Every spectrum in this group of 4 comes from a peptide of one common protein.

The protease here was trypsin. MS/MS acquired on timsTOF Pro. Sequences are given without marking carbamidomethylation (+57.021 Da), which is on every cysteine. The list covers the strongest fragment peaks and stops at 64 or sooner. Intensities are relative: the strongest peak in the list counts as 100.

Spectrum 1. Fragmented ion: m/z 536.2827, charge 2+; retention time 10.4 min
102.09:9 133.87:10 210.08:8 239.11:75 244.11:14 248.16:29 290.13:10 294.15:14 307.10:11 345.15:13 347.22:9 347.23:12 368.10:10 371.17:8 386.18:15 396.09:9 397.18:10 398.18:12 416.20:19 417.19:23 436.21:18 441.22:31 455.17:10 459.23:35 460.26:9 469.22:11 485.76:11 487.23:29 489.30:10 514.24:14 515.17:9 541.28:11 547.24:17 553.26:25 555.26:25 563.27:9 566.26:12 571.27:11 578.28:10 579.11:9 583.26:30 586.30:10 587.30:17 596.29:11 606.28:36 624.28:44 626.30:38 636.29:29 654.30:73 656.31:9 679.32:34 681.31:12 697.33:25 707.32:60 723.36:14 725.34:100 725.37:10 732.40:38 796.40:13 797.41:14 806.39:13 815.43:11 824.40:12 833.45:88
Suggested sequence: THTGWAAVTK
Est. probability: 99%
What each peak is: b2 = 239.11 | internal GW = 244.11 | y2 = 248.16 | internal TGW = 345.15 | y3 = 347.23 | internal GWAA = 386.18 | b4 = 397.18 | y9 2+ = 485.76 | y5 = 489.30 | a5 = 555.26 | b5 = 583.26 | a6 = 626.30 | b6-H2O = 636.29 | b6 = 654.30 | b7-H2O = 707.32 | b7 = 725.34 | y7 = 732.40 | a8 = 796.40 | b8-H2O = 806.39 | y8-H2O = 815.43 | b8 = 824.40 | y8 = 833.45

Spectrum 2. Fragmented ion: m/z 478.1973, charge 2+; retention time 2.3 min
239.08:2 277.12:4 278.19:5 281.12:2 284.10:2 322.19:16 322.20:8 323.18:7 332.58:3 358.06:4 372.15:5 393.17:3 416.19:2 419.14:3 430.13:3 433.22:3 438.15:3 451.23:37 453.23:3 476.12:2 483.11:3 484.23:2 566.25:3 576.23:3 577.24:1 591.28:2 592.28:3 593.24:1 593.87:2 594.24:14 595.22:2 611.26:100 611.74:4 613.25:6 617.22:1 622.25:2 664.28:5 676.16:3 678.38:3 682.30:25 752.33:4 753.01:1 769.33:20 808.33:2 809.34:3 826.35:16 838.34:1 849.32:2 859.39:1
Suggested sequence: EGSACEFR
Est. probability: 99%
What each peak is: internal EF = 277.12 | y2 = 322.19 | y3-H2O = 433.22 | y3 = 451.23 | y4-H2O = 593.24 | y4-NH3 = 594.24 | y4 = 611.26 | y5-H2O = 664.28 | y5 = 682.30 | y6 = 769.33 | y7-H2O = 808.33 | y7 = 826.35

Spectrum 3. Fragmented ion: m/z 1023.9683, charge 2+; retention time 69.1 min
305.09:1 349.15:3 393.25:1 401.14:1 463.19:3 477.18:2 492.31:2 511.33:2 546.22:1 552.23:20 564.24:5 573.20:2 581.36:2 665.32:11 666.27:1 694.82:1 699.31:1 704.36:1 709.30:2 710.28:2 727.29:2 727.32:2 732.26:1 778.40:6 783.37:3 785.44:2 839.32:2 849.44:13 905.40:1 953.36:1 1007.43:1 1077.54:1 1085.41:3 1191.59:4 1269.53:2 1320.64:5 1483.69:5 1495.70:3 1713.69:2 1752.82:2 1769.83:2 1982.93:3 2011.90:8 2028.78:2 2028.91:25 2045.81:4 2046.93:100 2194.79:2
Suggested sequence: YNANTYENDIALIEM[+15.9949]EK
Est. probability: 99%
What each peak is: b3 = 349.15 | b4 = 463.19 | b5-H2O = 546.22 | y4 = 552.23 | b5 = 564.24 | y5 = 665.32 | a6 = 699.31 | b6-H2O = 709.30 | b6-NH3 = 710.28 | b6 = 727.29 | y6 = 778.40 | b7-NH3 = 839.32 | y7 = 849.44 | b8-NH3 = 953.36 | y9 = 1077.54 | b9 = 1085.41 | y10 = 1191.59 | b11 = 1269.53 | y11 = 1320.64 | y12 = 1483.69 | b13 = 1495.70 | y15-NH3 = 1752.82 | y15 = 1769.83 | p = 2046.93

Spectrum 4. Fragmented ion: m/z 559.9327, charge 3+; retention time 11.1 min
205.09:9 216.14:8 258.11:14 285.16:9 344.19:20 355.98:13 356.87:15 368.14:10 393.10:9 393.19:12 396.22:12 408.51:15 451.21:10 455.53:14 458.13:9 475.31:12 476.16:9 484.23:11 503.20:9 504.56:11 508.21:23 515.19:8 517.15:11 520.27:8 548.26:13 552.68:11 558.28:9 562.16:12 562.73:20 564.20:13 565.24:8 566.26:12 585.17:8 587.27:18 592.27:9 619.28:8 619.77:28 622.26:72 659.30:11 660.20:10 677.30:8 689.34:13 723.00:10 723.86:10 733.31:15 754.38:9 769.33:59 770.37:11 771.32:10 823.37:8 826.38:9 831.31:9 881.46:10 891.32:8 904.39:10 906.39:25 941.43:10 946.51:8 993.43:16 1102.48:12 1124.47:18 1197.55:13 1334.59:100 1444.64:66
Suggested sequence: SKQPIMSHFGGGGCSK
Est. probability: 99%
What each peak is: b3 = 344.19 | internal MSHF = 503.20 | y5 = 508.21 | y11 2+ = 562.73 | y6 = 565.24 | y12 2+ = 619.28 | y7 = 622.26 | y13-NH3 2+ = 659.30 | b7-H2O = 754.38 | y8 = 769.33 | y9 = 906.39 | y10 = 993.43 | y11 = 1124.47 | y13 = 1334.59 | b14 = 1444.64

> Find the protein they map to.
trypsin (CFI, A0A8K9XLC9, Oncorhynchus mykiss).

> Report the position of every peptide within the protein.
SKQPIMSHFGGGGCSK (147-162), EGSACEFR (277-284), YNANTYENDIALIEMEK (448-464), THTGWAAVTK (599-608).

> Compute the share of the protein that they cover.
51 out of 611 residues (8%).